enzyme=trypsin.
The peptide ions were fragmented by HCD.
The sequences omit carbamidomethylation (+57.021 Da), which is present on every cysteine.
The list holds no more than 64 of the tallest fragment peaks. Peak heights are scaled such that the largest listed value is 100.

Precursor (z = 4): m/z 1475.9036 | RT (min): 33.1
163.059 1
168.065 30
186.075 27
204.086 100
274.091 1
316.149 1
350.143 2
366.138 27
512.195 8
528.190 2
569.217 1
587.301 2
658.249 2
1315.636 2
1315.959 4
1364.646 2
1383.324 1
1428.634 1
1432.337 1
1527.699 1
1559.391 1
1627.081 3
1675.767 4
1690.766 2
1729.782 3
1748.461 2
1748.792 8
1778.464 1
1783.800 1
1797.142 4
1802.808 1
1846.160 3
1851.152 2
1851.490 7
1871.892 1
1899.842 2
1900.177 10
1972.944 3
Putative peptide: no peptide assigned